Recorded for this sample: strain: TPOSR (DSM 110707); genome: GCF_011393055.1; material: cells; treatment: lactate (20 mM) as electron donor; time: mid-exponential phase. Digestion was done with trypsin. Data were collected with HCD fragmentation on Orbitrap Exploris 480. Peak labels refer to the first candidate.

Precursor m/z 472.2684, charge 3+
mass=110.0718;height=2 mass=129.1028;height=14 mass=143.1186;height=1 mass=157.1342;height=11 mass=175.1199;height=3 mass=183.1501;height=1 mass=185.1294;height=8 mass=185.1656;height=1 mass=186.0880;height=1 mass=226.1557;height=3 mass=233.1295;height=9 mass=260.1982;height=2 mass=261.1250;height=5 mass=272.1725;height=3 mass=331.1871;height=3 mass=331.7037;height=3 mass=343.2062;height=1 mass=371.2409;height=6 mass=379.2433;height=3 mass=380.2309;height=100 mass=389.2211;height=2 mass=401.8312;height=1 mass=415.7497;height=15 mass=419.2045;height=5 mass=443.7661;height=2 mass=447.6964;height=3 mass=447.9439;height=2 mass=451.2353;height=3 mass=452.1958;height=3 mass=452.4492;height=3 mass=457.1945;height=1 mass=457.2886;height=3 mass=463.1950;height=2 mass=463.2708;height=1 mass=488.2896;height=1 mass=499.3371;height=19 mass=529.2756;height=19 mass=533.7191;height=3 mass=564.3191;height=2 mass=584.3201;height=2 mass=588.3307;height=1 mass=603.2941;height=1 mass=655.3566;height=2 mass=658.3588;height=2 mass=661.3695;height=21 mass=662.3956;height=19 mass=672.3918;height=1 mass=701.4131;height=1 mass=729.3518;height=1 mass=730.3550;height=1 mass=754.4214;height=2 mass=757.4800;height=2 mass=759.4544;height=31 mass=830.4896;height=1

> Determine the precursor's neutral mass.
Taking the proton mass 1.00728 off the m/z and then multiplying by 3 gives 1413.783 Da.

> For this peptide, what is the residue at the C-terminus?
Arginine (R).

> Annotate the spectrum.
175.1199 y1; 451.2353 y3; 564.3191 y4; 661.3695 y5; 331.1871 y5 2+; 443.7661 y7 2+; 658.3588 y11 2+; 529.2756 b5; 754.4214 b7; 143.1186 a2

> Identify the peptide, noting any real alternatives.
VASRDPKPIFER (0.99)

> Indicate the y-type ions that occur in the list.
y1, y3, y4, y5, y7 and y11.

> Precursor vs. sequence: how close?
Calculated m/z: 472.2649; error: +7.4 ppm.

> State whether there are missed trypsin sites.
It contains 1, located after R4.

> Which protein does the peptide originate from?
Uncharacterized protein (GFC01_08205, A0A6N7IQF1, Desulfofundulus thermobenzoicus), residues 2 to 13.